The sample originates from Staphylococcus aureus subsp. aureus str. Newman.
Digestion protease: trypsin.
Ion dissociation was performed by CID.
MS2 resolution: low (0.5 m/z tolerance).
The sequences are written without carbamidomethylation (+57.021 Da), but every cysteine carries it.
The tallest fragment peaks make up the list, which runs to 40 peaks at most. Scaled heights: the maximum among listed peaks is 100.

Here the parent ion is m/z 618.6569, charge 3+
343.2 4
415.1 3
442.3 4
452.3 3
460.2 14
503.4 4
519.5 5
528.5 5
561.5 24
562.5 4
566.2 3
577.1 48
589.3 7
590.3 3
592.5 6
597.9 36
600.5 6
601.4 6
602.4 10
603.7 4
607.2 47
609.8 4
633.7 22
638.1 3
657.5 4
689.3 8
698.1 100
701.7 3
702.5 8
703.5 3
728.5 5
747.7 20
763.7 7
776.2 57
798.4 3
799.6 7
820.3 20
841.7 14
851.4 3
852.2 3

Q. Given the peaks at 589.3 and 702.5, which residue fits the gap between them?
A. Delta = 113.2; match: leucine or isoleucine (L/I) (residue mass 113.1).

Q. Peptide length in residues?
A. Peptide length = 17 residues.

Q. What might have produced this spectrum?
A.
1. GDMGVEIPPEKVPMVQK: 0.99

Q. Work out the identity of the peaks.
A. y5 = 602.4; y9(2+) = 528.5; y10(2+) = 577.1; y11(2+) = 633.7; y12(2+) = 698.1; y13(2+) = 747.7; y14(2+) = 776.2; y15(2+) = 841.7; b5 = 460.2; b6 = 589.3; b7 = 702.5; b8 = 799.6; b4-H2O = 343.2; b5-H2O = 442.3; y12-H2O(2+) or y12-NH3(2+) = 689.3; b6 13C = 590.3; b7 13C = 703.5